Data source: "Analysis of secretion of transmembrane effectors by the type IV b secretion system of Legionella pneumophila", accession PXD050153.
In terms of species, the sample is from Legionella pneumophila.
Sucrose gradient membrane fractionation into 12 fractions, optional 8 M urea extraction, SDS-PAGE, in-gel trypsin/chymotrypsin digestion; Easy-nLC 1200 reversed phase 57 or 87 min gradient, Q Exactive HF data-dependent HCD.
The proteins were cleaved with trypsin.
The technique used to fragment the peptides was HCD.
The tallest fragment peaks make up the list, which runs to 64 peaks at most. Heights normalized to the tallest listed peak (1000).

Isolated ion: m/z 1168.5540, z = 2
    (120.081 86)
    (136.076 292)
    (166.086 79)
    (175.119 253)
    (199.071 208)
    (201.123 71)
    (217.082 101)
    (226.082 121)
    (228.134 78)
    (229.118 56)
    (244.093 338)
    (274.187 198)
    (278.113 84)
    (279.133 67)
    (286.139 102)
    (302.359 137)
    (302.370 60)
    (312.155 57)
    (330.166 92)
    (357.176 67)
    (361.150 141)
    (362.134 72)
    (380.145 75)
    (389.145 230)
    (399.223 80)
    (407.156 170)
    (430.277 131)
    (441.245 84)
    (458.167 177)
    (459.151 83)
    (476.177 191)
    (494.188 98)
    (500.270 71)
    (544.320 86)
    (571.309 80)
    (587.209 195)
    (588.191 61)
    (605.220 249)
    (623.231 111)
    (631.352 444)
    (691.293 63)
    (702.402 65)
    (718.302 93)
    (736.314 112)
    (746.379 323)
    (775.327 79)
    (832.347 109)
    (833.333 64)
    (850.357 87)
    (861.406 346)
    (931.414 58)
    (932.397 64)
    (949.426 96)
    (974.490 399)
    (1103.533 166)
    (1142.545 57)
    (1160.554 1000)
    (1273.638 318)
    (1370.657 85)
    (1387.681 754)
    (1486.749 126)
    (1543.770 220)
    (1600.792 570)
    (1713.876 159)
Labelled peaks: 175.119: y1 +R; 274.187: y2 +V; 430.277: y4 +GV; 544.320: y5 +N; 631.352: y6 +S; 746.379: y7 +D; 861.406: y8 +D; 974.490: y9 +L; 1103.533: y10 +E; 1160.554: y11 +G; 1273.638: y12 +L; 1387.681: y13 +N; 1486.749: y14 +V; 1543.770: y15 +G; 1600.792: y16 +G; 1713.876: y17 +L; 244.093: b2 +EN; 407.156: b3 +Y; 494.188: b4 +S; 623.231: b5 +E; 736.314: b6 +L; 850.357: b8 +GG; 949.426: b9 +V; 1142.545: y11-H2O; 1370.657: y13-NH3; 226.082: b2-H2O; 389.145: b3-H2O; 476.177: b4-H2O; 605.220: b5-H2O; 718.302: b6-H2O; 775.327: b7-H2O; 832.347: b8-H2O; 833.333: b8-NH3; 931.414: b9-H2O; 932.397: b9-NH3; 199.071: int SE-H2O; 201.123: int LD-CO; 217.082: int SE; 228.134: int NL; 229.118: int LD; 278.113: int NY; 312.155: int SEL-H2O; 330.166: int SEL; 357.176: int ELGG; 362.134: int YSE-H2O; 380.145: int YSE; 136.076: imm(Y)
Leading candidate: ENYSELGGVNLGELDDSNGVVR, probability 0.99
Chemical formula: C97H154N28O39
Monoisotopic mass: 2335.0928 Da
Precursor mass error: +0.3 ppm
Intensity explained: 85%
Residues the ladder does not order: E1-N2, G19-V20